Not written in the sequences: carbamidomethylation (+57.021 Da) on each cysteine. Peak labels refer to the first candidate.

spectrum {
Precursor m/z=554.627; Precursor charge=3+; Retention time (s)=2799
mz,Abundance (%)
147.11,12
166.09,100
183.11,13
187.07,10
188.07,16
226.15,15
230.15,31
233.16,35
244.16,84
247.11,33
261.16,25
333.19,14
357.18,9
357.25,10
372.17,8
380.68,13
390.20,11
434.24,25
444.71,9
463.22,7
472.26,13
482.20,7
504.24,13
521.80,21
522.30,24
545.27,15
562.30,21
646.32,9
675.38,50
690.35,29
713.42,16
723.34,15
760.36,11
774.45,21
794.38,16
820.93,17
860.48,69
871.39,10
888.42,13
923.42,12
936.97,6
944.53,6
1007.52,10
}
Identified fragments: 333.19 y2 +KW, 434.24 y3 +T, 562.30 y4 +Q, 675.38 y5 +L, 774.45 y6 +V, 261.16 b2 +FL, 390.20 b3 +E, 646.32 b5 +QQ, 760.36 b6 +N, 888.42 b7 +Q, 545.27 y4-NH3, 871.39 b7-NH3, 233.16 a2
Proposed peptide: FLEQQNQVLQTKW
Certainty: very high, 99%
Other possibilities: none
Molecular formula: C76H116N20O22
Calculated mass: 1660.8573 Da
Intensity explained: 29%
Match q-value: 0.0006
Observed mass: 1660.859 Da
Residues whose order the peaks leave open: F1-L2, K12-W13

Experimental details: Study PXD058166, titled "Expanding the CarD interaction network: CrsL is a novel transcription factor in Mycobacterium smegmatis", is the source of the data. Species of origin: Mycolicibacterium smegmatis. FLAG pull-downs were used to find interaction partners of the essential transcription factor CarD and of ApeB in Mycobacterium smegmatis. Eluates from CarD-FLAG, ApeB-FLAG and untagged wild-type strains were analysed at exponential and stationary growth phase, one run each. Sample conditions: material: cells; genotype: CarD-FLAG; treatment: anhydrotetracycline induction; dose: 1 ng/mL anhydrotetracycline; time: exponential phase (6 h); medium: Middlebrook 7H9 with 0.2% glycerol and 0.05% Tween 80; extract: anti-FLAG immunoprecipitation eluate. For digestion, trypsin was used. The peptide ions were fragmented by HCD; the mass spectrometer was Orbitrap Fusion Lumos.